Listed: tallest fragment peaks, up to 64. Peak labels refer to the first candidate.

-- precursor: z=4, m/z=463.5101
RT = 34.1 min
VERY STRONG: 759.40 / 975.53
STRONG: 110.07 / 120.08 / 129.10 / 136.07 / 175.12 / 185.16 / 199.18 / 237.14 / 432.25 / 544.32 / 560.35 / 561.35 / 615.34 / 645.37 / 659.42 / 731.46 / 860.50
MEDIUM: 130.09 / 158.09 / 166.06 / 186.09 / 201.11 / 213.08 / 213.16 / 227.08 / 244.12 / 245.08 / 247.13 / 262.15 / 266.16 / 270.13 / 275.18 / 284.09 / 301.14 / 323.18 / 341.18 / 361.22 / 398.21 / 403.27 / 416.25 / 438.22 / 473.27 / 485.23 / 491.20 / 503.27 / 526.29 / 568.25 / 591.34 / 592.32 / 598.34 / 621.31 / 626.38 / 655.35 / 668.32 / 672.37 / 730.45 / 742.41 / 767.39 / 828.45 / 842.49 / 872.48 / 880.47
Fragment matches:
mz,ion
275.18,y3 +GAK
403.27,y4 +K
615.34,y6 +PD
672.37,y7 +G
759.40,y8 +S
872.48,y9 +I
237.14,b2 +VH
668.32,b6
767.39,b7 +V
880.47,b8 +L
526.29,b15^3
129.10,y1-18
655.35,y7-17
341.18,int PDK
110.07,imm. H
Peptide call: VHKGDMVLVISGPDKGAK
Conf.: 99%
Mods: none | Formula: C81H139N23O24S | Precursor mass error: +1.6 ppm | Intensity explained: 28% | Backbone bonds with an ion: 10 of 17 | Neutral mass: 1850.011 Da

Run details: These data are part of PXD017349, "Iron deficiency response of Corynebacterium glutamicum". This sample is of Corynebacterium glutamicum ATCC 13032 origin. Sample details: strain: ATCC 13032; genotype: wild type; material: cells; medium: glucose minimal medium; time: late exponential phase; treatment: regular iron; dose: 36 µM iron. The peptides result from digestion with trypsin. The data come from TripleTOF 6600.